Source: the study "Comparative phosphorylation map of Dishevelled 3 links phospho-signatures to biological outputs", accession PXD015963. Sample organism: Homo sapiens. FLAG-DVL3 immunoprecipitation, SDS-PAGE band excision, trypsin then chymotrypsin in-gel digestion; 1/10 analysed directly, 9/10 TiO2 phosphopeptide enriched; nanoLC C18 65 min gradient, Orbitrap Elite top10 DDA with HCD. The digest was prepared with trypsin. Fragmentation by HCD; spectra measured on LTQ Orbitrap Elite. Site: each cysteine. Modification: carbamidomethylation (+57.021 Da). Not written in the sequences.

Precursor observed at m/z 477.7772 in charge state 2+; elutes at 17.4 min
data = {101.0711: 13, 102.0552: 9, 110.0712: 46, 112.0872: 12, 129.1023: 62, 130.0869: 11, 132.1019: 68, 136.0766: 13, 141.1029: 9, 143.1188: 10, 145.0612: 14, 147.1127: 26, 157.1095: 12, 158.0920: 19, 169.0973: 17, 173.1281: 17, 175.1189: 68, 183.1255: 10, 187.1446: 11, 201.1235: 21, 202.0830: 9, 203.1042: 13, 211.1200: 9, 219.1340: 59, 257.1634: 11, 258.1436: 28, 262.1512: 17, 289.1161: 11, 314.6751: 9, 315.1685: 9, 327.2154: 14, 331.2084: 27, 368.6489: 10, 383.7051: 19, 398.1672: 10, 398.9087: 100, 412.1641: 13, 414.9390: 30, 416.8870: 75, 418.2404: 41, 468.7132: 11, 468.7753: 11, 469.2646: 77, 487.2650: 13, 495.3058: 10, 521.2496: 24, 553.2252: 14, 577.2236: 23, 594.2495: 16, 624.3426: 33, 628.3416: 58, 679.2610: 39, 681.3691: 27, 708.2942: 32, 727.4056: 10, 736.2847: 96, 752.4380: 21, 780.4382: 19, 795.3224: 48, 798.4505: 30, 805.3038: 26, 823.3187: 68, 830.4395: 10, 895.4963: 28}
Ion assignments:
| m/z | ion |
|---|---|
| 102.06 | imm. E |
| 112.09 | imm. R-NH3 |
| 157.11 | y1-H2O |
| 158.09 | y1-NH3 |
| 175.12 | y1 |
| 211.12 | b2-NH3 |
| 257.16 | y2-NH3 |
| 314.68 | y6++ |
| 327.22 | b3 |
| 331.21 | y3 |
| 468.78 | precursor-H2O++ |
| 469.26 | precursor-NH3++ |
| 495.31 | b5 |
| 624.34 | b6 |
| 628.34 | y6 |
| 681.37 | b7 |
| 727.41 | y7 |
| 752.44 | a8 |
| 780.44 | b8 |
| 798.45 | y8 |
Likeliest peptide: RAVPAEGVR
Certainty: 95%
Modified residues: none
Precursor error: -0.9 ppm
Explained intensity: 28%
Backbone bonds with an ion: 7 of 8
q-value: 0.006
Measured neutral mass: 953.540 Da